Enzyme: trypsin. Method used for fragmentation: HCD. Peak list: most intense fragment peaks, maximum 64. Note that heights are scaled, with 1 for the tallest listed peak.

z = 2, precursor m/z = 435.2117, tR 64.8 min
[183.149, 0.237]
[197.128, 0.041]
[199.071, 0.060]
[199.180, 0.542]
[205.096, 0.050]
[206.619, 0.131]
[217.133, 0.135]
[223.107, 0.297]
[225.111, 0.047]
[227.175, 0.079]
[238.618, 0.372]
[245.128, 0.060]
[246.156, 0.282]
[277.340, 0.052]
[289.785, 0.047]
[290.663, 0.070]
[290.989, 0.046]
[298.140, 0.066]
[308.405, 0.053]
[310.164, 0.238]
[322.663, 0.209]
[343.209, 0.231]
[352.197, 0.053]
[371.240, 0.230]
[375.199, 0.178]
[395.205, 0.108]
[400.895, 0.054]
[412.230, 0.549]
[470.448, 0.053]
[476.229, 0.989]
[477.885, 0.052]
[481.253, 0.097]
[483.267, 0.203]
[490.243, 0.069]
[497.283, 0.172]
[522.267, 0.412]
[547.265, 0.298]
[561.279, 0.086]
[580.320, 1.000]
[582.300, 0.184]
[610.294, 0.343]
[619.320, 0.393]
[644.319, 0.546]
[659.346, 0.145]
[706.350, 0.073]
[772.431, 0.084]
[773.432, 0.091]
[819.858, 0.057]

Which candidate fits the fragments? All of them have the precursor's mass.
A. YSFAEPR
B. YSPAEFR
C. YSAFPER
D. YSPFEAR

Candidate D. Matched fragment ions of the b and y series: 3 for A, 4 for B, 3 for C and 6 for D.

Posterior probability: 99%
What each peak is: 223.11 -> a2, 246.16 -> y2, 310.16 -> y5^2, 375.20 -> y3, 522.27 -> y4, 619.32 -> y5, 706.35 -> y6